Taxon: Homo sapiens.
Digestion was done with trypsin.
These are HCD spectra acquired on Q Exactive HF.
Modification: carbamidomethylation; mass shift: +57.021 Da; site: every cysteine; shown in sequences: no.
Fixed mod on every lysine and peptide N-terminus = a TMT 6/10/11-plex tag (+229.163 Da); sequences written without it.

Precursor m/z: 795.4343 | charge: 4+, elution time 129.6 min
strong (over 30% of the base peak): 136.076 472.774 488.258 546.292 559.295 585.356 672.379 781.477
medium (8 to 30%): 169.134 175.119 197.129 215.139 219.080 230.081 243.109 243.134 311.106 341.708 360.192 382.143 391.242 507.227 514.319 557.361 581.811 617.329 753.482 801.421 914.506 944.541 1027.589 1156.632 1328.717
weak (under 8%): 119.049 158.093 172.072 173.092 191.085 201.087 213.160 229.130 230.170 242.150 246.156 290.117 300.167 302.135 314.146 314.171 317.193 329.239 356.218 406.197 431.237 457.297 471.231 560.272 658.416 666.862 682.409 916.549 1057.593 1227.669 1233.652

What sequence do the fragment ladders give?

Precursor m/z 795.4343 at 4+ works out to 3177.708 Da neutral mass.

y series, read from the C-terminus, beginning at water plus a proton (19.018):
y1 175.119: +156.101 = R
y2 246.156: +71.037 = A
y3 317.193: +71.037 = A
y4 431.237: +114.044 = N
y5 488.258: +57.021 = G
y6 559.295: +71.037 = A
y7 672.379: +113.084 = L/I
y8 801.421: +129.042 = E
y9 914.506: +113.085 = L/I
y10 1027.589: +113.083 = L/I
y11 1156.632: +129.043 = E
y12 1227.669: +71.037 = A
y13 1328.717: +101.048 = T
Step from the last y ion to MH+: 1850.00 = a gap, not read here

b series read N-terminus first; origin at a proton (1.007):
b1 329.239: +328.232 = V with the terminal +229.16
b ion 457.297: +128.058 = a gap that may be Q, or A + G (this step gives no order)
b ion 514.319: +57.022 = G
b ion 585.356: +71.037 = A
b ion 682.409: +97.053 = P
b ion 781.477: +99.068 = V
b ion 944.541: +163.064 = Y
b ion 1233.652: +289.111 = a gap, not read here

Between the cleavages of b 1233.652 and y 1328.717, by the precursor mass: 617.35 = a gap, not read here

Partial sequence: V<gap 128.058>GAPVY<gap 289.111><gap 617.35>TAELLELAGNAAR. Each L may be isoleucine.

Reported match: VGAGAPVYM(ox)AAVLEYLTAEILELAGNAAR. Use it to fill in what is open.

128.058 = GA (calculated 128.059)
289.111 = M(ox)AA (calculated 289.110)
617.35 = VLEYL (calculated 617.342)
Whole peptide: calculated 3177.695 Da, measured 3177.708.

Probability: 99%
Ion assignments:
ion	m/z
Y immonium	136.076
y1-NH3+	158.093
PV-CO internal	169.134
GN internal	172.072
TA internal	173.092
y1+	175.119
M(ox)A-CO internal	191.085
PV internal	197.129
AE internal	201.087
VL internal	213.160
LT internal	215.139
M(ox)A internal	219.080
y2-NH3+	229.130
whole tag	230.170
AAV internal	242.150
AGN internal	243.109
LE internal	243.134
y2+	246.156
M(ox)AA internal	290.117
y3-NH3+	300.167
TAE internal	302.135
YM(ox) internal	311.106
AGNA internal	314.146
AEI internal	314.171
y3+	317.193
b1+	329.239
EIL internal	356.218
PVY internal	360.192
YM(ox)A internal	382.143
LEY internal	406.197
y4+	431.237
b3+	457.297
y5-NH3+	471.231
y5+	488.258
PVYM(ox) internal	507.227
b4+	514.319
a5+	557.361
y6+	559.295
b5+	585.356
y7+	672.379
b6+	682.409
a7+	753.482
b7+	781.477
y8+	801.421
y9+	914.506
a8+	916.549
b8+	944.541
y10+	1027.589
y11+	1156.632
y12+	1227.669
b11+	1233.652
y13+	1328.717